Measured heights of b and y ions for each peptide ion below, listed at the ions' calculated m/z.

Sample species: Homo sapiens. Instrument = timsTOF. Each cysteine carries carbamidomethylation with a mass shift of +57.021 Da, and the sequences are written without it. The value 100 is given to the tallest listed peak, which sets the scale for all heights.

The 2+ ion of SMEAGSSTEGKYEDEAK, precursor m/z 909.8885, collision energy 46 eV
347.193	55	y3
348.122	100	b3
462.219	92	y4
591.262	84	y5
754.325	34	y6
882.420	73	y7
939.442	22	y8
1228.515	44	b12
1400.618	10	y13
1601.627	41	b15

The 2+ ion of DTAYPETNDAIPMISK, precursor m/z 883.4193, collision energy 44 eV
288.119	39	b3
575.322	100	y5
688.406	57	y6
778.325	27	b7
1191.516	72	b11
1218.604	13	y11
1315.656	17	y12

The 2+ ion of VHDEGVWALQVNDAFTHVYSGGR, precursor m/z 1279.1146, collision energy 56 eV
481.204	61	b4
538.226	60	b5
637.294	100	b6
876.432	32	y8
894.410	20	b8
1023.501	26	y9
1135.553	28	b10
1348.664	24	b12

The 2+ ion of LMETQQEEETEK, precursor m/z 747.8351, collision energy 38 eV
374.174	60	b3
506.246	100	y4
603.281	25	b5
635.288	37	y5
764.331	42	y6
860.382	15	b7
892.389	30	y7
1020.448	30	y8
1121.496	24	y9
1250.538	34	y10

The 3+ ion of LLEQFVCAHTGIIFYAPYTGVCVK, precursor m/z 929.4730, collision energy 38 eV
356.218	57	b3
406.212	54	y3
462.236	100	y8²⁺
484.277	40	b4
497.755	78	y9²⁺
562.302	30	y5
628.808	69	b11²⁺
631.345	18	b5
663.349	47	y6
685.350	57	b12²⁺
730.413	37	b6
741.892	56	b13²⁺
765.905	29	y13²⁺
794.416	30	y14²⁺
815.427	43	b14²⁺
826.413	16	y7
890.444	49	b7
896.958	52	b15²⁺
923.466	91	y8
932.477	53	b16²⁺
994.503	38	y9
1029.003	47	y18²⁺
1078.537	45	y19²⁺
1152.071	38	y20²⁺
1157.566	22	y10
1256.609	28	b11
1280.622	23	y22²⁺
1304.634	25	y11
1369.693	35	b12
1417.718	34	y12

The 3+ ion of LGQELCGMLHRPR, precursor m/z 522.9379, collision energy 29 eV
299.171	32	b3
428.214	18	b4
428.273	40	y3
433.743	44	y7²⁺
513.758	86	y8²⁺
565.332	19	y4
570.300	42	y9²⁺
634.821	44	y10²⁺
698.850	48	y11²⁺
727.361	100	y12²⁺

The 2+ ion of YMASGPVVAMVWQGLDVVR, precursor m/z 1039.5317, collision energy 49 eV
295.111	81	b2
366.148	62	b3
453.180	53	b4
510.202	31	b5
658.388	73	y6
706.323	49	b7
786.447	28	y7
805.391	75	b8
876.428	34	b9
972.526	71	y8
1007.469	57	b10
1071.595	60	y9
1106.537	41	b11
1202.635	68	y10
1273.672	41	y11
1372.741	100	y12
1471.809	38	y13

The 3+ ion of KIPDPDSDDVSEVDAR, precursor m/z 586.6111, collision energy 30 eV
242.186	32	b2
246.156	71	y2
361.183	36	y3
454.266	28	b4
460.251	81	y4
585.270	74	b11²⁺
589.294	86	y5
652.784	66	y12²⁺
666.346	13	b6
676.326	100	y6
758.824	74	y14²⁺
775.394	81	y7
868.405	42	b8
890.421	39	y8
983.432	28	b9
1082.500	7	b10
1092.480	37	y10
1207.507	31	y11
1304.560	10	y12

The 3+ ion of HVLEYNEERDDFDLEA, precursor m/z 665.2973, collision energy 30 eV
350.219	39	b3
447.209	33	y4
642.325	14	b5
700.807	21	b11²⁺
831.855	100	b13²⁺
888.397	41	b14²⁺
952.919	37	b15²⁺

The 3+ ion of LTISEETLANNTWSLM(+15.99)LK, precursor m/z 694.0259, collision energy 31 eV
774.388	35	b7
833.411	46	y14²⁺
876.927	100	y15²⁺
933.469	74	y16²⁺
983.993	53	y17²⁺

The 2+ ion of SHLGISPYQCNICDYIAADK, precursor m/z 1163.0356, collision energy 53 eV
338.182	57	b3
395.204	100	b4
404.214	70	y4
508.288	36	b5
595.320	57	b6
680.361	62	y6
955.419	28	y8
983.495	53	b9
1068.503	15	y9